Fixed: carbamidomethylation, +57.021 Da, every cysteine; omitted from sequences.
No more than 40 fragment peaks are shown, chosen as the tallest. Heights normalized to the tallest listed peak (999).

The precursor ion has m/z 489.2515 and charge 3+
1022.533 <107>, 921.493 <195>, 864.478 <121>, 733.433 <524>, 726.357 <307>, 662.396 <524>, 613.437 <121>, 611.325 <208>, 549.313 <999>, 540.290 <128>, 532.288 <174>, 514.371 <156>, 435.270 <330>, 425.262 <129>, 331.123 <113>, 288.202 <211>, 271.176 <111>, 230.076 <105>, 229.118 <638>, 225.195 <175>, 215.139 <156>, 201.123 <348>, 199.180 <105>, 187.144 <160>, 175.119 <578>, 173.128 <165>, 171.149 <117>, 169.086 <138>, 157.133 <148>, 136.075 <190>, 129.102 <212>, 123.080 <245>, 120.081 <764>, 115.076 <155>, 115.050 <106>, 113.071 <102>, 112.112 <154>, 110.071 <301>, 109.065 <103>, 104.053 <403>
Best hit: GGN(deam)TLTGMALNFIR (99%)
Mods: deamidation on N3; Calculated monoisotopic mass: 1464.7395 Da; Mass error: -4.7 ppm; Bonds covered: 12 of 13; Source protein: Collagen alpha-1(XII) chain (COL12A1, Q99715); Location: 1273-1286; Precursor neutral mass: 1464.733 Da; Residues the ladder does not order: none
Annotated peaks: immonium M 104.053 | b2 115.050 | immonium F 120.081 | y1 175.119 | TL-CO internal 187.144 | TL internal 215.139 | b3 230.076 | y2-NH3 271.176 | y2 288.202 | b4 331.123 | y3 435.270 | y4-NH3 532.288 | y4 549.313 | y5 662.396 | y6 733.433 | y7 864.478 | y8 921.493 | y9 1022.533

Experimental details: This sample is of Homo sapiens origin. Experimental condition: material: lung tissue; clinical group: adjacent non-malignant lung tissue; method: nanoLC-MS/MS, Q Exactive Plus, data-dependent, label-free. The peptides come from proteins digested with trypsin. MS2 fragmentation method: HCD.